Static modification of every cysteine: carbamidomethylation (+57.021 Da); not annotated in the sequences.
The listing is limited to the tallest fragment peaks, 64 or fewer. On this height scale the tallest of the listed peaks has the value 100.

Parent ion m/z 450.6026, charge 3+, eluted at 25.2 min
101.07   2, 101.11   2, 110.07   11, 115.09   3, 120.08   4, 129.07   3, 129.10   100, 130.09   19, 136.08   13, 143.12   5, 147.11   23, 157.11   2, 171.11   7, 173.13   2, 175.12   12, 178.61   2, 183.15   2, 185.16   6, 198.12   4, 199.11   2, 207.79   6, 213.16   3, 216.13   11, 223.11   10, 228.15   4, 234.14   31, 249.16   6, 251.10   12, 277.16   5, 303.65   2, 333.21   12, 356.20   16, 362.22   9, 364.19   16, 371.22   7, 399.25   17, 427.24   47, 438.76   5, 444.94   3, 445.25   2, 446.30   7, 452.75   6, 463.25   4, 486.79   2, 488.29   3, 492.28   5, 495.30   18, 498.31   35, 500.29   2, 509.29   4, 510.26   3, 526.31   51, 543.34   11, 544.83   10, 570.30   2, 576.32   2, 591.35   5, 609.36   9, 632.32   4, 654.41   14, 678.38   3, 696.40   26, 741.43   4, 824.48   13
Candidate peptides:
#1 RAQAVKSYLVSK, 0.99
Modified residues: none
Molecular formula: C60H104N18O17
Calculated mass: 1348.7827 Da
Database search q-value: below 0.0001
Neutral mass: 1348.786 Da
Ion assignments: [(147.11, "y(1)"), (234.14, "y(2)"), (333.21, "y(3)"), (446.30, "y(4)"), (609.36, "y(5)"), (696.40, "y(6)"), (824.48, "y(7)"), (228.15, "b(2)"), (356.20, "b(3)"), (178.61, "b(3)++"), (427.24, "b(4)"), (526.31, "b(5)"), (654.41, "b(6)"), (741.43, "b(7)"), (371.22, "b(7)++"), (452.75, "b(8)++"), (509.29, "b(9)++"), (129.10, "y(1)-H2O"), (130.09, "y(1)-NH3"), (216.13, "y(2)-H2O"), (591.35, "y(5)-H2O"), (678.38, "y(6)-H2O"), (362.22, "b(7)-H2O++"), (500.29, "b(9)-H2O++"), (399.25, "a(4)"), (498.31, "a(5)"), (143.12, "int. AV-CO"), (171.11, "int. AV"), (185.16, "int. LV-CO"), (213.16, "int. LV"), (223.11, "int. SY-CO"), (249.16, "int. YL-CO"), (251.10, "int. SY"), (277.16, "int. YL"), (364.19, "int. SYL"), (463.25, "int. SYLV"), (492.28, "int. KSYL"), (101.07, "immonium Q"), (101.11, "immonium K"), (136.08, "immonium Y")]

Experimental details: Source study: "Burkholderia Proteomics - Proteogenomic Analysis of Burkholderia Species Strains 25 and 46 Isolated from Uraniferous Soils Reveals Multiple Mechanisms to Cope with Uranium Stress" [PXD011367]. Derived from Burkholderia sp. H5.7(2011). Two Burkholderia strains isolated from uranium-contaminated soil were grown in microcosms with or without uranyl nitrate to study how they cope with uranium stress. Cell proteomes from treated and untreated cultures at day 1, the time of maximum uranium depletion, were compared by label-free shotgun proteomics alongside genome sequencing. Sample details: strain: SRS-46; genome: SAMN08567954; material: cells; treatment: uranyl nitrate; dose: 1000 µM uranium; time: 1 day; medium: 4 M medium with 0.04% yeast extract. The sample was digested using trypsin. Spectra from Q Exactive.